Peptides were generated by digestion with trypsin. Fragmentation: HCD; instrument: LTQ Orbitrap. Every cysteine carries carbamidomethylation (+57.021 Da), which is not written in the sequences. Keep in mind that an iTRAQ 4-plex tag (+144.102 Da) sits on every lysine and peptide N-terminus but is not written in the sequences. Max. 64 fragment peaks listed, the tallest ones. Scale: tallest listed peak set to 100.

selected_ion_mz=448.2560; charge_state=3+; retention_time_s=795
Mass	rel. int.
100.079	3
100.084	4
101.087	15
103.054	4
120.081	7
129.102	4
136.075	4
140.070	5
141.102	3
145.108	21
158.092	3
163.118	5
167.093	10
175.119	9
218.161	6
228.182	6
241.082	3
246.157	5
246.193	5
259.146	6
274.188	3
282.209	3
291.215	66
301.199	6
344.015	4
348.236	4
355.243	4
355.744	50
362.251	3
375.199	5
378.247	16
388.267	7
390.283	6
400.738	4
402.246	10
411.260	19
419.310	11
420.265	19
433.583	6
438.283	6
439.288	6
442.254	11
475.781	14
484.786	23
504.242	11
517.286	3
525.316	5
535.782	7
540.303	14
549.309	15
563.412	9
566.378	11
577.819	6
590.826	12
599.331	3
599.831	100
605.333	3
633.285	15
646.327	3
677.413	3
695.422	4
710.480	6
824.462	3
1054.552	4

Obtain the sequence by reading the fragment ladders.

At charge 3+, a precursor m/z of 448.2560 gives a neutral mass of 1341.746 Da.

The y ladder begins at 19.018 (water plus a proton) and is read from the C-terminus:
y1 291.215: +272.197 = K(+144.10)
y2 563.412: +272.197 = K(+144.10)
y3 710.480: +147.068 = F
Last y -> MH+ (whole peptide): 632.27 = a gap, left open

b series, reading in from the N-terminus, initial value a proton (1.007):
b1 246.157: +245.150 = T with the terminal +144.10
b2 375.199: +129.042 = E
b3 504.242: +129.043 = E
b4 633.285: +129.043 = E
Remaining mass between the last b ion and MH+ - H2O: 691.46 = a gap, left open

For the matched peptide, TEEEFKK, the calculated mass is 1341.751 Da.

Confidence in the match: 99%
Peak identities: 291.215 y_1+, 563.412 y_2+, 282.209 y_2++, 710.480 y_3+, 355.744 y_3++, 420.265 y_4++, 484.786 y_5++, 549.309 y_6++, 246.157 b_1+, 375.199 b_2+, 504.242 b_3+, 633.285 b_4+, 274.188 y_1-NH3+, 411.260 y_4-H2O++, 475.781 y_5-H2O++, 540.303 y_6-H2O++, 218.161 a_1+, 442.254 parent-H2O+++, 120.081 Imm-F, 145.108 intact tag